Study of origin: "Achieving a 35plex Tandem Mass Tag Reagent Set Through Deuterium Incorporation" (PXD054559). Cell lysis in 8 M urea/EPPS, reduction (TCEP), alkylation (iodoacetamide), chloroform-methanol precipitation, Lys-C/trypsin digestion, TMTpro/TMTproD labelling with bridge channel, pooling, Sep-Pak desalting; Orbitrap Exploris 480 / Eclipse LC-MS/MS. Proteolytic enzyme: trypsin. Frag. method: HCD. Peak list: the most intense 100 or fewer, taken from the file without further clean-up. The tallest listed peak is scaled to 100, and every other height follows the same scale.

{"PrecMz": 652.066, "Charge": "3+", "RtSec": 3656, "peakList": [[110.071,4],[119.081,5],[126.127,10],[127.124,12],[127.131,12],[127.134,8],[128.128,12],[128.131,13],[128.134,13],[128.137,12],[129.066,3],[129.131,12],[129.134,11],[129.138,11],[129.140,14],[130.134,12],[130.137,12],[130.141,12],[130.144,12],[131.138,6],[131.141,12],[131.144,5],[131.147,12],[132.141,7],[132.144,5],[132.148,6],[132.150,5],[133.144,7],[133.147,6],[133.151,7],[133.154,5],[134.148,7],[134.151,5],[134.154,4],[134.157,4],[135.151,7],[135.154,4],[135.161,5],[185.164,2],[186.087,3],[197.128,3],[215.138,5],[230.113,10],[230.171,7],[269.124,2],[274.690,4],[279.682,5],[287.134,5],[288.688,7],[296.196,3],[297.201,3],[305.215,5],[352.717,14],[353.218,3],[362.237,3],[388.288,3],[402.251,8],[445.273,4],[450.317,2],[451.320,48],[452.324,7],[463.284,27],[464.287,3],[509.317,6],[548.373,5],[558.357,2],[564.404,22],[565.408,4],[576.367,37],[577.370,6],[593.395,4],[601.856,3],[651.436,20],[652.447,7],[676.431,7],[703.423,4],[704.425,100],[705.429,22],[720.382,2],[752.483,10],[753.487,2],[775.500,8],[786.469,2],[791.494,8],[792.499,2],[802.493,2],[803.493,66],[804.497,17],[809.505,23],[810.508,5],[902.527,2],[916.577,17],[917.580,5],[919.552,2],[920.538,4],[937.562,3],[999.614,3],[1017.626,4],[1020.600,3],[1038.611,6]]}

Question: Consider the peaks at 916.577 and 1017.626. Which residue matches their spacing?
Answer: The spacing comes out at 101.049. That corresponds to threonine (T), residue mass 101.048.

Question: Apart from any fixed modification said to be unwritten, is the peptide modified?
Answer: Yes, it bears a TMTpro tag on the N-terminus and a TMTpro tag on K13.

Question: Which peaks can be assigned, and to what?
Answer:
451.32 → y1 +K[+304.2071]
564.40 → y2 +L
752.48 → y4 +TS
809.51 → y5 +G
937.56 → y6 +Q
1038.61 → y7 +T
362.24 → b1 +[+304.2071]-G
463.28 → b2 +T
576.37 → b3 +I
704.43 → b4 +Q
803.49 → b5 +V
916.58 → b6 +I
1017.63 → b7 +T
791.49 → y5-H2O
919.55 → y6-H2O
920.54 → y6-NH3
1020.60 → y7-H2O
445.27 → b2-H2O
558.36 → b3-H2O
786.47 → b5-NH3
999.61 → b7-H2O
548.37 → a3
676.43 → a4
775.50 → a5
186.09 → int. QG
197.13 → int. TI-H2O
215.14 → int. TI
230.11 → int. TQ
269.12 → int. TQG-H2O
287.13 → int. TQG
305.22 → intact tag
126.13 → tag reporter
127.12 → tag reporter
127.13 → tag reporter
127.13 → tag reporter
128.13 → tag reporter
128.13 → tag reporter
128.13 → tag reporter
128.14 → tag reporter
129.13 → tag reporter
129.13 → tag reporter
129.14 → tag reporter
129.14 → tag reporter
130.13 → tag reporter
130.14 → tag reporter
130.14 → tag reporter
130.14 → tag reporter
131.14 → tag reporter
131.14 → tag reporter
131.14 → tag reporter
131.15 → tag reporter
132.14 → tag reporter
132.14 → tag reporter
132.15 → tag reporter
132.15 → tag reporter
133.14 → tag reporter
133.15 → tag reporter
133.15 → tag reporter
133.15 → tag reporter
134.15 → tag reporter
134.15 → tag reporter
134.15 → tag reporter
134.16 → tag reporter
135.15 → tag reporter
135.15 → tag reporter
135.16 → tag reporter
452.32 → y1 isotope
464.29 → b2 isotope
565.41 → y2 isotope
577.37 → b3 isotope
705.43 → b4 isotope
753.49 → y4 isotope
792.50 → y5-H2O isotope
804.50 → b5 isotope
810.51 → y5 isotope
917.58 → b6 isotope

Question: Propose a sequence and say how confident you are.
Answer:
1. [+304.2071]-GTIQVITQGTSLK[+304.2071] | 0.99

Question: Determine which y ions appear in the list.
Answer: y1, y2, y4, y5, y6 and y7.

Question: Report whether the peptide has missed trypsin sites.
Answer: Zero.